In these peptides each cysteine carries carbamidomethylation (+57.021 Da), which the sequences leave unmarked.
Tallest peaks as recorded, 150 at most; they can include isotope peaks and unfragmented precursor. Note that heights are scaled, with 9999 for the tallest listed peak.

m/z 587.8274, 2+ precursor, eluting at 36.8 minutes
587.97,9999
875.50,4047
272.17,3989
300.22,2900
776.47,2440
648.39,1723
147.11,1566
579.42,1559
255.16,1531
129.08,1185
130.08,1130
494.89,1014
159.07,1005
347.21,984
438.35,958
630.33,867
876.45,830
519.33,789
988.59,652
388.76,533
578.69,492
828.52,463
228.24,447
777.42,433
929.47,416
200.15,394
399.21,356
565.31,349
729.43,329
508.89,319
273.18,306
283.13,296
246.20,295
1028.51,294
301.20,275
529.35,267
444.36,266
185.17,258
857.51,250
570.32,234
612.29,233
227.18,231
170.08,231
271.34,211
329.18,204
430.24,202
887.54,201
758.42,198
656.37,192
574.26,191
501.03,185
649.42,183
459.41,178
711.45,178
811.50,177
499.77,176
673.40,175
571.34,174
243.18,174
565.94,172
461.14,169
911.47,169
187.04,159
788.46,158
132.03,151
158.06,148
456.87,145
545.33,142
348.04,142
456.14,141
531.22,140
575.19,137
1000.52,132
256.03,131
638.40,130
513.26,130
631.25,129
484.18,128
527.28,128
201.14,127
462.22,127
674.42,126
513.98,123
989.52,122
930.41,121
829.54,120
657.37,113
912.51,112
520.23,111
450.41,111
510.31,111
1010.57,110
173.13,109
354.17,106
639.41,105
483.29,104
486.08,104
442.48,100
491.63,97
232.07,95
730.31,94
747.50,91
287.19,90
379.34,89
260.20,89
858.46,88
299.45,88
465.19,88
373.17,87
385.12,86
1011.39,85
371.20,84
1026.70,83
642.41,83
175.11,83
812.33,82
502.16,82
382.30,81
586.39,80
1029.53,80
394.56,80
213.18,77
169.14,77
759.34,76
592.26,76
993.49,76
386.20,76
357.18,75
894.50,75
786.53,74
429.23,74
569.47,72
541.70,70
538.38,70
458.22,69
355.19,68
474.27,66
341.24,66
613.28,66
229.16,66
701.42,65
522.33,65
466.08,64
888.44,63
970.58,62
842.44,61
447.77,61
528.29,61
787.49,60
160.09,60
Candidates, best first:
- WLVKEGDTVK (secure, 99%)
Modifications: none
Mass error: +0.7 ppm
Matched intensity: 51%
Bond coverage: 8 of 9
Order not shown by the fragments: G6-D7
Identified fragments:
129.08  y1-H2O
147.11  y1
228.24  y2-H2O
246.20  y2
272.17  a2
300.22  b2
347.21  y3
388.76  y7^2
399.21  b3
438.35  y8^2
494.89  y9^2
510.31  b4-NH3
519.33  y5
520.23  y5 M+1
527.28  b4
528.29  b4 M+1
578.69  precursor-H2O^2
630.33  y6-H2O
631.25  y6-H2O M+1
638.40  b5-H2O
648.39  y6
649.42  y6 M+1
656.37  b5
758.42  y7-H2O
759.34  y7-H2O M+1
776.47  y7
777.42  y7 M+1
811.50  b7-NH3
812.33  b7-NH3 M+1
828.52  b7
829.54  b7 M+1
857.51  y8-H2O
858.46  y8-H2O M+1
875.50  y8
876.45  y8 M+1
911.47  b8-H2O
929.47  b8
930.41  b8 M+1
988.59  y9
989.52  y9 M+1
1010.57  b9-H2O
1011.39  b9-H2O M+1
1028.51  b9
1029.53  b9 M+1

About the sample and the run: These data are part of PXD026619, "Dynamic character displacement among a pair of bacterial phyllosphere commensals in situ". The study covers Rhizobium sp. Leaf68 and Sphingomonas sp. Leaf257. The peptides result from digestion with trypsin. Fragmentation was carried out by HCD, with Orbitrap Fusion as the instrument. Expect fragment mass errors of up to 0.5 m/z.